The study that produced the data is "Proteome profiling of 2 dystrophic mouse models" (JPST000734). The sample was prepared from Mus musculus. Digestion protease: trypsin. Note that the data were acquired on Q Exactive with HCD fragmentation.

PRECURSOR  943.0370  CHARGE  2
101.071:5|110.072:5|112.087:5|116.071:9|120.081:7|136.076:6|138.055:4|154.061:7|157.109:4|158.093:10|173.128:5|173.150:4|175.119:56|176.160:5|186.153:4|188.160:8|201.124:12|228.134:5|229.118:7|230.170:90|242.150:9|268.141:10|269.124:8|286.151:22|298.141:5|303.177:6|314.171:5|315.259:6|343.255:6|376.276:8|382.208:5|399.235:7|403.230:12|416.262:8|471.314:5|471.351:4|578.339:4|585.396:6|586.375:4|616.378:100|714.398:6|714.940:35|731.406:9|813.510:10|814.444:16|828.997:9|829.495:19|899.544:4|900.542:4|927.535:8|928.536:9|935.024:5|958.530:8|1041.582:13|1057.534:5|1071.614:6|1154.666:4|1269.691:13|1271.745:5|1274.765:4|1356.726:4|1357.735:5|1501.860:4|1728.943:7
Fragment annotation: 175.119 y1; 303.177 y2; 416.262 y3; 616.378 y5; 731.406 y6; 958.530 y8; 1071.614 y9; 714.940 y10^2; 828.997 y12^2; 814.444 b5; 927.535 b6; 1041.582 b7; 1154.666 b8; 1269.691 b9; 1356.726 b10; 157.109 y1-H2O; 158.093 y1-NH3; 286.151 y2-NH3; 399.235 y3-NH3; 314.171 a3; 899.544 a6; 173.128 int. SI-CO; 201.124 int. SI; 228.134 int. LN; 229.118 int. DI; 242.150 int. IQ; 471.351 int. K[TMT6plex]L; 585.396 int. K[TMT6plex]LN; 586.375 int. IDK[TMT6plex]; 101.071 Q immonium; 112.087 R-NH3 immonium; 230.170 intact tag; 900.542 a6 isotope; 928.536 b6 isotope; 1357.735 b10 isotope
Putative peptide: [Acetyl]-ADIDK[TMT6plex]LNIDSIIQR - 0.99
PTMs: acetylation on the N-terminus and a TMT 6/10/11-plex tag on K5
Elemental formula: C79[13C]4H142N21[15N]O27
Precursor mass error: +4.0 ppm
Matched intensity: 73%
Backbone bonds with an ion: 11 of 13
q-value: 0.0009
Observed mass: 1884.059 Da
Residues the ladder does not order: A1-D2, I3-D4